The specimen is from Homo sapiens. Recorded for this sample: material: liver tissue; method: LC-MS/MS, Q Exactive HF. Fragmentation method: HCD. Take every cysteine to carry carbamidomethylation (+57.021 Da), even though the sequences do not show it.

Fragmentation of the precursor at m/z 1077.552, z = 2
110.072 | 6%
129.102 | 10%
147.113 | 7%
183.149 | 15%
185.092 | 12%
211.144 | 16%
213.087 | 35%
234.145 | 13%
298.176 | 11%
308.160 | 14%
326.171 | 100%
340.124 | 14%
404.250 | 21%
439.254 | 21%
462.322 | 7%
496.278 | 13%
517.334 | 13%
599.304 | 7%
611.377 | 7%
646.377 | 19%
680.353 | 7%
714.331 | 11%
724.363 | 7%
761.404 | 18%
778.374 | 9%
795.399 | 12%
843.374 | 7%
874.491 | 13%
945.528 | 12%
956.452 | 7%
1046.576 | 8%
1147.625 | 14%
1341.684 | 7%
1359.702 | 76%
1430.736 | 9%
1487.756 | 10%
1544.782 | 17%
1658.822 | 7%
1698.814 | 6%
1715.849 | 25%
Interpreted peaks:
147.113: y1
234.145: y2
404.250: y4
517.334: y5
646.377: y6
761.404: y7
874.491: y8
945.528: y9
1046.576: y10
1147.625: y11
1359.702: y13
680.353: y13 2+
1430.736: y14
1487.756: y15
1544.782: y16
1658.822: y17
1715.849: y18
213.087: b2
326.171: b3
439.254: b4
496.278: b5
724.363: b8
795.399: b9
129.102: y1-H2O
1341.684: y13-H2O
1698.814: y18-NH3
308.160: b3-H2O
778.374: b9-NH3
185.092: a2
298.176: a3
183.149: PI-CO internal
211.144: PI internal
599.304: PDTTAL internal
First choice: N[Deamidated]PIIGNGGAPDTTALDELGLSK (0.99)
Bonds covered: 18 of 21 | Protein: Carbamoyl-phosphate synthase [ammonia], mitochondrial (CPS1, P31327) | Location: 98-119 | Species: Homo sapiens | Neutral mass: 2153.089 Da | Order not shown by the fragments: N1-P2, P10-D11, G19-L20